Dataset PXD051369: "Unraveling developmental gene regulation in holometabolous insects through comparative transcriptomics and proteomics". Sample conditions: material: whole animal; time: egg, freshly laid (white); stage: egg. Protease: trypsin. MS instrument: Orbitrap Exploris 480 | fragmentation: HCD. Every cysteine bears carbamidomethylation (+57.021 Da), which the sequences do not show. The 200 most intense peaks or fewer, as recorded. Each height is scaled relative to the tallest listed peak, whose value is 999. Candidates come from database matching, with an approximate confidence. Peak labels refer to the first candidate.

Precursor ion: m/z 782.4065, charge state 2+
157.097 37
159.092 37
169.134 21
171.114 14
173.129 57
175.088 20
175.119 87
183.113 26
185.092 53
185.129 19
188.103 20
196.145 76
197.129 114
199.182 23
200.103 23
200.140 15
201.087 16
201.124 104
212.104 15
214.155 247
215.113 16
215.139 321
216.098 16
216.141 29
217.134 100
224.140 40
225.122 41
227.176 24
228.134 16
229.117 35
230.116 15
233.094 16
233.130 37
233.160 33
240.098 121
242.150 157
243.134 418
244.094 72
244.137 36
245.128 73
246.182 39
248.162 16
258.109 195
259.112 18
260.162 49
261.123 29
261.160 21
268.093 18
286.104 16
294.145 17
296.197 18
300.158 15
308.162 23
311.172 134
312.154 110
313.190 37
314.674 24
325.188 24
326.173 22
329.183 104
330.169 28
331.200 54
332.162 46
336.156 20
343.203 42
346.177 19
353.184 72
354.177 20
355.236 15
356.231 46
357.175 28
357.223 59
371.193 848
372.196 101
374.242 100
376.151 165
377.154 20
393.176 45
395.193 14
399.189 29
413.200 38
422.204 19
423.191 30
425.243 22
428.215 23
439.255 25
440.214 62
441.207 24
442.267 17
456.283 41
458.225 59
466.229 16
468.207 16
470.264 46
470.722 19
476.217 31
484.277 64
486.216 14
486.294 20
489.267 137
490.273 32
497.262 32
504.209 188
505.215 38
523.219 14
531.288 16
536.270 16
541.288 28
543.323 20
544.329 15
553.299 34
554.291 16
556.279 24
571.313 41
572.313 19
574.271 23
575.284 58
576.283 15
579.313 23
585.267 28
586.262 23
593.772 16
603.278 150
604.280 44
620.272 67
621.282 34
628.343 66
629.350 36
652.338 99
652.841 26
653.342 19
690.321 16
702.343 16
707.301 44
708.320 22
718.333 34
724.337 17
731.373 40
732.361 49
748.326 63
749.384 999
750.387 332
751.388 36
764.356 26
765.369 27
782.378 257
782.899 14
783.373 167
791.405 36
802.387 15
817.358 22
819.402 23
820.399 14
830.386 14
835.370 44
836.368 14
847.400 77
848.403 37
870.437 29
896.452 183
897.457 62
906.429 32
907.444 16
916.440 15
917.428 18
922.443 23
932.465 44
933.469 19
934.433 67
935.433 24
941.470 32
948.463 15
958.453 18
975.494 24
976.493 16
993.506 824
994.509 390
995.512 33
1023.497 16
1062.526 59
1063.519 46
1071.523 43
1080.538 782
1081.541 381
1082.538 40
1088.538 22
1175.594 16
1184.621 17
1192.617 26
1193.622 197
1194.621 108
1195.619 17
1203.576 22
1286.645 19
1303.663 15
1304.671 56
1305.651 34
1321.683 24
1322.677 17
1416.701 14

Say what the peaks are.
246.182 = y(2) +VK | 374.242 = y(3) +Q | 489.267 = y(4) +D | 749.384 = y(6) +PY | 896.452 = y(7) +F | 993.506 = y(8) +P | 497.262 = y(8)^2 | 1080.538 = y(9) +S | 1193.622 = y(10) +I | 1321.683 = y(11) +Q | 243.134 = b(2) +LE | 371.193 = b(3) +Q | 484.277 = b(4) +I | 571.313 = b(5) +S | 356.231 = y(3)-H2O | 731.373 = y(6)-H2O | 732.361 = y(6)-NH3 | 440.214 = y(7)-NH3^2 | 975.494 = y(8)-H2O | 1062.526 = y(9)-H2O | 1303.663 = y(11)-H2O | 225.122 = b(2)-H2O | 353.184 = b(3)-H2O | 553.299 = b(5)-H2O | 215.139 = a(2) | 456.283 = a(4) | 157.097 = SP-CO internal | 173.129 = IS-CO internal | 183.113 = IS-H2O internal | 185.092 = SP internal | 200.140 = QV-CO internal | 201.124 = IS internal | 214.155 = QI-CO internal | 216.098 = DQ-CO internal | 217.134 = PF-CO internal | 228.134 = QV internal | 230.116 = EQ-CO internal | 233.130 = PY-CO internal | 240.098 = EQ-H2O internal | 242.150 = QI internal | 244.094 = DQ internal | 245.128 = PF internal | 258.109 = EQ internal | 261.123 = PY internal | 311.172 = QIS-H2O internal | 329.183 = QIS internal | 332.162 = SPF internal | 376.151 = PYD internal | 458.225 = EQIS internal | 504.209 = PYDQ internal | 523.219 = FPYD internal | 603.278 = PYDQV internal | 620.272 = PFPYD internal | 748.326 = PFPYDQ internal | 216.141 = a(2) iso1 | 244.137 = b(2) iso1 | 259.112 = EQ internal iso1 | 372.196 = b(3) iso1 | 377.154 = PYD internal iso1 | 490.273 = y(4) iso1 | 505.215 = PYDQ internal iso1 | 572.313 = b(5) iso1 | 604.280 = PYDQV internal iso1 | 750.387 = y(6) iso1 | 751.388 = y(6) iso2 | 897.457 = y(7) iso1 | 976.493 = y(8)-H2O iso1 | 994.509 = y(8) iso1 | 995.512 = y(8) iso2 | 1081.541 = y(9) iso1 | 1082.538 = y(9) iso2 | 1194.621 = y(10) iso1 | 1195.619 = y(10) iso2 | 1322.677 = y(11) iso1

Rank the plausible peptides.
- LEQISPFPYDQVK (prob. 99%)

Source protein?
2-oxoglutarate dehydrogenase complex component E1 (A0A8R2R8L1), residues 940 to 952 (other genes whose proteins hold it: 4).

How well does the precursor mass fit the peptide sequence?
We calculate m/z 782.4063, so the error is +0.2 ppm.

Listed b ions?
b2, b3, b4 and b5.

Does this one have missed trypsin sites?
It has none.